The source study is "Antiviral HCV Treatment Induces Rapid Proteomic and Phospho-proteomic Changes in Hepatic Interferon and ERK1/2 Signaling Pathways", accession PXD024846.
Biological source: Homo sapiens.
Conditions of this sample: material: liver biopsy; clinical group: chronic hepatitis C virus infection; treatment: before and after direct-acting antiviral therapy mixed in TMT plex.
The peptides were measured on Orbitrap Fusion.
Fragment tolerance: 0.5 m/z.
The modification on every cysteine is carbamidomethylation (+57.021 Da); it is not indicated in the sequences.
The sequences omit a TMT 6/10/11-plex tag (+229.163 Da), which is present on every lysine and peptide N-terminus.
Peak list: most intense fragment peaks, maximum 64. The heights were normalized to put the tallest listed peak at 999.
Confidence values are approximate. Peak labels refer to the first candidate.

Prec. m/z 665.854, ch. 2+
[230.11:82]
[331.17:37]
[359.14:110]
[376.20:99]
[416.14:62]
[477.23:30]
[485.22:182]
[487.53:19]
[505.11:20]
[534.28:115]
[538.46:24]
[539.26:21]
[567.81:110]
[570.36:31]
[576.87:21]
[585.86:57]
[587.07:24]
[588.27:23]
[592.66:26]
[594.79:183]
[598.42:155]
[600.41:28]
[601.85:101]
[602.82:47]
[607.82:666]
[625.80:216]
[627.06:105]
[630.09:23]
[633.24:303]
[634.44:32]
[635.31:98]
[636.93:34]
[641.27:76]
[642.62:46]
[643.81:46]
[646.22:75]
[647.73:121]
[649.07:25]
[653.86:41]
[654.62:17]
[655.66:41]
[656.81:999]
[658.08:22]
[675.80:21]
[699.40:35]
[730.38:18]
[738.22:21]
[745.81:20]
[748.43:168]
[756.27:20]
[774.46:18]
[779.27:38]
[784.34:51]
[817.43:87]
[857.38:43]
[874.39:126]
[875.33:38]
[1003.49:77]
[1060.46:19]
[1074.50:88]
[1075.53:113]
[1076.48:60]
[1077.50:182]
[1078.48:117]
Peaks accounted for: {"precursor-H2O(2+)": 656.81, "b3-H3PO4": 485.22, "y5": 748.43, "b4-H3PO4": 598.42, "y7-H3PO4": 874.39, "y3": 534.28, "b1": 359.14, "y1": 376.20, "y4": 635.31, "y6-H3PO4": 817.43, "b2": 416.14, "b7-H3PO4": 857.38, "y7-H3PO4 M+1": 875.33, "b5-H2O": 779.27, "a1": 331.17, "b5-H3PO4": 699.40, "y2": 477.23, "b6-H3PO4": 756.27, "y5-H2O": 730.38}
Interpretation: EGS(+79.97)LTGTK 99%
PTMs: phosphorylation on S3
Chemical formula: C48[13C]8H98N11[15N]2O21P
Calculated monoisotopic mass: 1329.6947 Da
Matched intensity: 41%
Bond coverage: 7 of 7
Precursor neutral mass: 1329.693 Da
Order not fixed by the main ion series: none